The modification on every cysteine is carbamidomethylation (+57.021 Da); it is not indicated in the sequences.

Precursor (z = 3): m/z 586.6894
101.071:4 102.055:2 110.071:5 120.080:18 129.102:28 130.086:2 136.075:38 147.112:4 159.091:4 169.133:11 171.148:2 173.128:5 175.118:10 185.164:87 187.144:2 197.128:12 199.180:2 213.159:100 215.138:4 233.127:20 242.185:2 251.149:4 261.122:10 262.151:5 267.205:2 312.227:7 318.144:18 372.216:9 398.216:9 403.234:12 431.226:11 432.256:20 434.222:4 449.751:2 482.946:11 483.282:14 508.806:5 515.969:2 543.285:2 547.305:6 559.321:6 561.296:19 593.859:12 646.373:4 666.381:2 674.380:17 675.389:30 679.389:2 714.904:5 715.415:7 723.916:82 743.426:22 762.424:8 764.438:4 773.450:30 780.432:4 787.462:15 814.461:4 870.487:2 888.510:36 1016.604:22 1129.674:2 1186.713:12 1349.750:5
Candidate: LVVPYGLKTLLEGISR (very strong)
PTMs: none
Chemical formula: C82H140N20O22
Precursor error: +0.7 ppm
Source protein: Calcium-binding tyrosine phosphorylation-regulated protein (CABYR, O75952)
Location: 8-23
Organism: Homo sapiens
Precursor neutral mass: 1757.046 Da
Peak identities: b2 (213.159) | a2 (185.164) | y13++ (723.916) | imm. Y (136.075) | y8 (888.510) | y12++ (675.389) | y14++ (773.450) | y9 (1016.604) | internal PY-CO (233.127) | y4 (432.256) | y5 (561.296) | internal PYG (318.144) | y6 (674.380) | y7 (787.462) | y13+++ M+1 (483.282) | y11++ (593.859) | y11 (1186.713) | internal VP (197.128) | internal VP-CO (169.133) | y13+++ (482.946) | internal PYGL (431.226) | internal PY (261.122) | y1 (175.118) | b3 (312.227) | internal PYGLK (559.321) | y9++ (508.806) | y13-H2O++ (714.904) | y2 (262.151) | y14-H2O++ (764.438) | internal TL (215.138) | y5-H2O (543.285) | internal LK (242.185) | imm. E (102.055) | y12-H2O++ (666.381) | y14+++ (515.969) | internal TL-CO (187.144)

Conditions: Sample from Homo sapiens. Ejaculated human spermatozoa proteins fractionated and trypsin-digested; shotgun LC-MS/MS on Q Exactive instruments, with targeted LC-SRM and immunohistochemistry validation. Sample details: material: ejaculated spermatozoa. The peptides result from digestion with trypsin. Which fragmentation method? HCD.